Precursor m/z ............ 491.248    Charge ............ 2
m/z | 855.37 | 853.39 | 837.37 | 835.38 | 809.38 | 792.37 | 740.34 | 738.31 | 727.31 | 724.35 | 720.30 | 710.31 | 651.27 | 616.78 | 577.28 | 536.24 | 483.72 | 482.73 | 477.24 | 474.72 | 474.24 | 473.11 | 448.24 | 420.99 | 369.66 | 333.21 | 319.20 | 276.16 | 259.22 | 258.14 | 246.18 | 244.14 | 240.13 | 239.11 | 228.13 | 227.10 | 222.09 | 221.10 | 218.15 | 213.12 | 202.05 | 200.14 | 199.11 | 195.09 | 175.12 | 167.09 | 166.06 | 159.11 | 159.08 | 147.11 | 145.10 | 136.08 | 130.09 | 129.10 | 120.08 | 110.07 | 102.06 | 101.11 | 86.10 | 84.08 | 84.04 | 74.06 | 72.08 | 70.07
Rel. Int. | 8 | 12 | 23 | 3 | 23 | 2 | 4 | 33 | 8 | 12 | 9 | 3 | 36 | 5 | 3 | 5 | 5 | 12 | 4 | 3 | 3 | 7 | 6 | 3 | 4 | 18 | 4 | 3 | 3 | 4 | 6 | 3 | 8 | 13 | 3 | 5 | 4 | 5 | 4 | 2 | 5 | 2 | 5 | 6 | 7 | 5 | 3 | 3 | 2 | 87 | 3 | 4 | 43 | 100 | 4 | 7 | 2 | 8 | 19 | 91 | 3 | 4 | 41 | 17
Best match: KEFEETAK
Confidence: 99%
Modified residues: none
Calculated mass: 980.4815 Da
Matched intensity: 52%
Cleavages seen: 7 of 7
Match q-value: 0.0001
Protein: Baculoviral IAP repeat-containing protein 5 (BIRC5, O15392)
Position in protein: 122-129
Measured neutral mass: 980.481 Da
Order taken from the database: none
Marked peaks: 147.11 = y1, 218.15 = y2, 319.20 = y3, 448.24 = y4, 577.28 = y5, 724.35 = y6, 853.39 = y7, 258.14 = b2, 835.38 = b7, 129.10 = y1-H2O, 130.09 = y1-NH3, 200.14 = y2-H2O, 240.13 = b2-H2O, 101.11 = a1, 482.73 = precursor-NH3²⁺, 74.06 = T immonium, 84.04 = E-H2O immonium, 84.08 = K-NH3 immonium, 102.06 = E immonium, 120.08 = F immonium

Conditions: The sample was obtained from Homo sapiens. Sample conditions: strain: HEK293; material: cell lysate; extract: GFP-Trap affinity pull-down. Proteins were cut into peptides with trypsin. The spectra come from Q Exactive HF-X, and fragmentation was by HCD.